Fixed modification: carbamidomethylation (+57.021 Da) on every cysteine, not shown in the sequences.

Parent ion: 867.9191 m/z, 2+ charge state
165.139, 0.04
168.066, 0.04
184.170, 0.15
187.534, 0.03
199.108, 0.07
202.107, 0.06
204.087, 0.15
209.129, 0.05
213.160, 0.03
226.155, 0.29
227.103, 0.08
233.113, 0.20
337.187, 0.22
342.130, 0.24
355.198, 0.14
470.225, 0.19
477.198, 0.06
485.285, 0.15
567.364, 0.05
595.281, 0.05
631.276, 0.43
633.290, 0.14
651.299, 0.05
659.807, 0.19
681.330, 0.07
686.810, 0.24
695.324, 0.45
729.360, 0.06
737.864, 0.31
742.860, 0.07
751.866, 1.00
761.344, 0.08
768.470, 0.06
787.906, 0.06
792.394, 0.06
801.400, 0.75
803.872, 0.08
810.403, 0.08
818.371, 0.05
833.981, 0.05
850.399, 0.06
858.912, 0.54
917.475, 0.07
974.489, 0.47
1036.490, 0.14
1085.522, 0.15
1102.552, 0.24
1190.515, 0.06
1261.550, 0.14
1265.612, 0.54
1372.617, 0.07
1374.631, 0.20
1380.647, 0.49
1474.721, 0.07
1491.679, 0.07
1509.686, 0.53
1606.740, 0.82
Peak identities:
- int. PE-CO, 199.108
- b2-NH3, 209.129
- int. IV, 213.160
- b2, 226.155
- int. PE, 227.103
- y2, 233.113
- b3-H2O, 337.187
- int. PED, 342.130
- b3, 355.198
- b4, 470.225
- b11(2+), 595.281
- b5, 633.290
- b12-NH3(2+), 651.299
- b12(2+), 659.807
- b13-NH3(2+), 686.810
- b13(2+), 695.324
- b14-H2O(2+), 742.860
- b14(2+), 751.866
- b6, 761.344
- b15-H2O(2+), 792.394
- b15(2+), 801.400
- y15(2+), 803.872
- b7, 818.371
- p-H2O(2+), 858.912
- y9, 917.475
- y10, 974.489
- y11-NH3, 1085.522
- y11, 1102.552
- y12, 1265.612
- b13-NH3, 1372.617
- y13, 1380.647
- y14-H2O, 1491.679
- y14, 1509.686
- y15, 1606.740
Match: KPEDYQGGRTGEAIVD (99%)
Modified residues: none | Calculated monoisotopic mass: 1733.8220 Da | Error: +0.9 ppm | Share of listed intensity explained: 78% | Bonds covered: 12 of 15 | Source protein: Protein disulfide-isomerase A6 (Pdia6, Q922R8) | Position in protein: 110-125 | Protein's organism: Mus musculus | Order not shown by the fragments: G8-G11

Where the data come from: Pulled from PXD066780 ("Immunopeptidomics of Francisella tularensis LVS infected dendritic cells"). Keep in mind that nobody digested this sample with a protease before measuring it. The spectra were recorded on Q Exactive.